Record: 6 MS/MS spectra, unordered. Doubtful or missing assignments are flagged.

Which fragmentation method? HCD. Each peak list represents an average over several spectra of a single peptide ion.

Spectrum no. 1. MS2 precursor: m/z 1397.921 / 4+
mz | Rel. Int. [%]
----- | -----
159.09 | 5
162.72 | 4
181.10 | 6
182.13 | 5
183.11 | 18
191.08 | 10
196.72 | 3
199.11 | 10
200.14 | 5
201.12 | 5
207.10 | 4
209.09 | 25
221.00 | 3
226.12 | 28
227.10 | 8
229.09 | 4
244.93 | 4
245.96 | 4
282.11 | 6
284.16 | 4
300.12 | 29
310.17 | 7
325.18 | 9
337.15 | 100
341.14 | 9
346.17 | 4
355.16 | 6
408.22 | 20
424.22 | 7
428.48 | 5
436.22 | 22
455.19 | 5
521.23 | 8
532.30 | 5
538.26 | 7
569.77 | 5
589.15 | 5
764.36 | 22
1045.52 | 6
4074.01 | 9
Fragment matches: 310.17 [y2 +YK]; 424.22 [y3 +N]; 538.26 [y4 +N]; 764.36 [y6 +PE]; 227.10 [b2 +EP]; 355.16 [b3 +Q]; 521.23 [y4-NH3]; 209.09 [b2-H2O]; 337.15 [b3-H2O]; 436.22 [b4-H2O]; 199.11 [a2]; 183.11 [int. SL-H2O]; 201.12 [int. SL]; 226.12 [int. PQ]; 229.09 [int. NN]; 282.11 [int. PSD-H2O]; 300.12 [int. PSD]; 325.18 [int. PQV]; 341.14 [int. PEN]; 455.19 [int. PENN]; 159.09 [imm W]
Candidate: EPQVYTLPPSREEM[Oxidation]TKNQVSLTC[Carbamidomethyl]LVKGFYPSDIAVEWESNGQPENNYK [0.35] or EPQVYTLPPSREEMTKNQVSLTC[Carbamidomethyl]LVKGFYPSDIAVEW[Oxidation]ESNGQPENNYK [0.15] or other [0.50]

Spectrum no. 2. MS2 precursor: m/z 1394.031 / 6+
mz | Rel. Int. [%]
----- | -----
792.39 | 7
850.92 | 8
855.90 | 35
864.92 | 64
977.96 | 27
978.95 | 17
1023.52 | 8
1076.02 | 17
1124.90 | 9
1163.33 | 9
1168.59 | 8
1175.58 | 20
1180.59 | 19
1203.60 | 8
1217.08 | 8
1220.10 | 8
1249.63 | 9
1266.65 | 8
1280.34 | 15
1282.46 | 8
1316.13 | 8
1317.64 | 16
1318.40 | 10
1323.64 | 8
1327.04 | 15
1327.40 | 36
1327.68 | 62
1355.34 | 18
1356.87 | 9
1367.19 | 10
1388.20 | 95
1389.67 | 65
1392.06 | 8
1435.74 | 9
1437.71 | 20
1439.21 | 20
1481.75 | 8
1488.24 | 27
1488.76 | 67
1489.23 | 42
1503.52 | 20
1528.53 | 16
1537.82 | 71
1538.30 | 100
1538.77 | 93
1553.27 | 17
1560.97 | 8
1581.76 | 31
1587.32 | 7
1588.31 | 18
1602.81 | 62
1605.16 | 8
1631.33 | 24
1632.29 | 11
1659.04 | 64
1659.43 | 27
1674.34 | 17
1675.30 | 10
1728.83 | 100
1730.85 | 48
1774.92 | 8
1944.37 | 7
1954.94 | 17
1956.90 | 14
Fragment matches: 1388.20 [y25^2]; 1437.71 [y26^2 +V]; 1488.24 [y27^2 +T]; 1537.82 [y28^2 +V]; 1587.32 [y29^2 +V]; 1674.34 [y31^2 +SS]; 1730.85 [y32^2 +L]; 1175.58 [b13]; 1581.76 [b16 +KDY]; 1728.83 [b17 +F]; 864.92 [b17^2]; 1954.94 [b19 +PE]; 977.96 [b19^2]; 1076.02 [b21^2 +PV]; 1435.74 [b42^3]; 1249.63 [y11-H2O]; 855.90 [b17-H2O^2]; 1488.76 [y27^2 13C]; 1538.30 [y28^2 13C]
Candidate: STSGGTAALGC[Carbamidomethyl]LVKDYFPEPVTVSWNSGALTSGVHTFPAVLQ[Deamidated]SSGLYSLSSVVTVPSSSLGTQTYIC[Carbamidomethyl]NVNHKPSNTKVDK [0.30] or STSGGTAALGC[Carbamidomethyl]LVKDYFPEPVTVSWN[Deamidated]SGALTSGVHTFPAVLQSSGLYSLSSVVTVPSSSLGTQTYIC[Carbamidomethyl]NVNHKPSNTKVDK [0.20] or other [0.50]

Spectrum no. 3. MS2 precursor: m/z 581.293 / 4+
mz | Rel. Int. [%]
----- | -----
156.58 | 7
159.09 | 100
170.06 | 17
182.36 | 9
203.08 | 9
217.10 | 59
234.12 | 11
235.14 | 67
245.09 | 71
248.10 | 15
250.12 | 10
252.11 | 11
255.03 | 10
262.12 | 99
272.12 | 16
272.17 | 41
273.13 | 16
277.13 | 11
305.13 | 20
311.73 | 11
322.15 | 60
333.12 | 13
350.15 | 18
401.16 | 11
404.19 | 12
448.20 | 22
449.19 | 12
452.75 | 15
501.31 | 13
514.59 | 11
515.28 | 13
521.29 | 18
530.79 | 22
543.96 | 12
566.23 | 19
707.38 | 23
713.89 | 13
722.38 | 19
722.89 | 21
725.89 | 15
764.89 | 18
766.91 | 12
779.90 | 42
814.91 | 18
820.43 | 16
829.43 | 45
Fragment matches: 272.17 [y2 +PR]; 501.31 [y4 +TK]; 262.12 [b2 +FN]; 448.20 [b3 +W]; 245.09 [b2-NH3]; 234.12 [a2]; 272.12 [int. VDG]; 401.16 [int. DGVE]; 159.09 [imm W]; 449.19 [b3 13C]
Candidate: FNWYVDGVEVHNAK[Hex]TKPR [0.55] or FNWYVDGVEVHNAKTK[Hex]PR [0.05] or other [0.40]

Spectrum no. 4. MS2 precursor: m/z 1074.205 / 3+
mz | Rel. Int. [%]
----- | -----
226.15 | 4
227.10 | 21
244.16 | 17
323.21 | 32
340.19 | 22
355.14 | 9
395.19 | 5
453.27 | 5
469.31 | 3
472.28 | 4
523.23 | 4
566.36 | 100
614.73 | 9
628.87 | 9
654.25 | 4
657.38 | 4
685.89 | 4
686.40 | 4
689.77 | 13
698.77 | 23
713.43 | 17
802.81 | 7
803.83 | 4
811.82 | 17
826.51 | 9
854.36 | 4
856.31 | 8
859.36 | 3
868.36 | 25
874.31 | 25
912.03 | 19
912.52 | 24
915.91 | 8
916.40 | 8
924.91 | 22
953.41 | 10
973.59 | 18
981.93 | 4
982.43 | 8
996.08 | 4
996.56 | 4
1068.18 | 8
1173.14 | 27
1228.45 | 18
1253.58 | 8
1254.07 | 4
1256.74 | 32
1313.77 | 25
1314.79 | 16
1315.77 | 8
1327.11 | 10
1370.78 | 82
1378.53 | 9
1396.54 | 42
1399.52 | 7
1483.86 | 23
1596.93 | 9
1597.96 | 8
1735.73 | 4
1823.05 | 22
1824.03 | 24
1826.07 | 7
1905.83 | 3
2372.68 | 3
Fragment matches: 244.16 [y2 +PK]; 469.31 [y4 +PK]; 566.36 [y5 +P]; 713.43 [y6 +F]; 826.51 [y7 +L]; 973.59 [y8 +F]; 1256.74 [y11 +PSV]; 628.87 [y11^2]; 1313.77 [y12 +G]; 657.38 [y12^2]; 1370.78 [y13 +G]; 685.89 [y13^2]; 1483.86 [y14 +L]; 1596.93 [y15 +L]; 1823.05 [y17 +PE]; 912.03 [y17^2]; 996.08 [y19^2 +PA]; 1173.14 [y22^2 +PPC[Carbamidomethyl]]; 226.15 [y2-H2O]; 803.83 [b15-H2O^2]; 1068.18 [p-H2O^3]; 227.10 [int. PE]; 323.21 [int. PPK]; 340.19 [int. PEL]; 355.14 [int. PPC[Carbamidomethyl]]; 395.19 [int. PAPE]; 453.27 [int. PELL]; 523.23 [int. PPC[Carbamidomethyl]PA]; 686.40 [y13^2 13C]; 912.52 [y17^2 13C]; 996.56 [y19^2 13C]; 1314.79 [y12 13C]; 1315.77 [y12 13C2]; 1597.96 [y15 13C]; 1824.03 [y17 13C]
Candidate: SCDKTHTCPPC[Carbamidomethyl]PAPELLGGPSVFLFPPKPK [0.90]
Molecular formula: C146H226N36O40S3 | Theoretical neutral mass: 3219.5919 Da

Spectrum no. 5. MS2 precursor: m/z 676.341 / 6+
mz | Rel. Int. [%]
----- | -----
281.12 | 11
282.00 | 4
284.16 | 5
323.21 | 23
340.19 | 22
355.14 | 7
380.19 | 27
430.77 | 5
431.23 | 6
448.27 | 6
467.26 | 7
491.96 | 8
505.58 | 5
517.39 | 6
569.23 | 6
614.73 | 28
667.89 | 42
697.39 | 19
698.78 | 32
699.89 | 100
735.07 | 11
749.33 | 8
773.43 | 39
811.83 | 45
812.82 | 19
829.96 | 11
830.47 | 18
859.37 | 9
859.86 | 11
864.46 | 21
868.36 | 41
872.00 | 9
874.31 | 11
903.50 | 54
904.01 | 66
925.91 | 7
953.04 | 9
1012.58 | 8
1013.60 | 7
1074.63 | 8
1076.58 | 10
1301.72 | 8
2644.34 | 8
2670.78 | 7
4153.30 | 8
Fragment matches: 1076.58 [y9]; 1301.72 [y11 +PK]; 699.89 [y12^2 +P]; 773.43 [y13^2 +F]; 829.96 [y14^2 +L]; 903.50 [y15^2 +F]; 953.04 [y16^2 +V]; 735.07 [y20^3]; 812.82 [b15^2]; 925.91 [b17^2 +LL]; 1012.58 [y9-CH4SO]; 667.89 [y12-CH4SO^2]; 284.16 [int. PSV]; 323.21 [int. PPK]; 340.19 [int. PEL]; 431.23 [int. PSVF]; 830.47 [y14^2 13C]; 904.01 [y15^2 13C]; 1013.60 [y9-CH4SO 13C]
Candidate: SC[Carbamidomethyl]DKTHTCPPCPAPELLGGPSVFLFPPKPKDTLM[Oxidation]ISR [0.85] or other [0.15]
Molecular formula: C180H286N46O52S4 | Theoretical neutral mass: 4052.0032 Da

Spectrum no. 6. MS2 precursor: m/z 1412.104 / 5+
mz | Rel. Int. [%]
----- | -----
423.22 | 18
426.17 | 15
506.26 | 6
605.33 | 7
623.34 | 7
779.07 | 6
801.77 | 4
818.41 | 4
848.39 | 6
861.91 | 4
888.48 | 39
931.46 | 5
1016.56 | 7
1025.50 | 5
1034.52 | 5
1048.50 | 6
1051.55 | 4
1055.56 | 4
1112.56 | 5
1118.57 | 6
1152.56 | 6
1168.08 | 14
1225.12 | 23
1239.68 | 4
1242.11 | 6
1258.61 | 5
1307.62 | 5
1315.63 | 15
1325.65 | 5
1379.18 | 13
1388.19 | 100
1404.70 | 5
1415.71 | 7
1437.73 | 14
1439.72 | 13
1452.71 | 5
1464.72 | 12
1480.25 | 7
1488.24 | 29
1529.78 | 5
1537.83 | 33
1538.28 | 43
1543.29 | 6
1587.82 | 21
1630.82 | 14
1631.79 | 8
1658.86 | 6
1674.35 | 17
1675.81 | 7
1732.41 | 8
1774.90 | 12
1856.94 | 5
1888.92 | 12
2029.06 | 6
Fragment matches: 888.48 [y8]; 1016.56 [y9 +K]; 423.22 [y11^3 +NH]; 1152.56 [y20^2]; 1388.19 [y25^2]; 1488.24 [y27^2 +TV]; 1025.50 [y28^3 +V]; 1630.82 [y30^2 +SV]; 1674.35 [y31^2 +S]; 426.17 [b3 +DYF]; 848.39 [b7]; 1048.50 [b9 +TV]; 1437.73 [b27^2]; 1379.18 [y25-H2O^2]; 506.26 [int. QTYI]; 623.34 [int. PEPVTV]
Candidate: DYFPEPVTVSWN[Deamidated]SGALTSGVHTFPAVLQSSGLYSLSSVVTVPSSSLGTQTYIC[Carbamidomethyl]NVNHKPSNTKVDK [0.30] or DYFPEPVTVSWNSGALTSGVHTFPAVLQ[Deamidated]SSGLYSLSSVVTVPSSSLGTQTYIC[Carbamidomethyl]NVNHKPSNTKVDK [0.30] or other [0.40]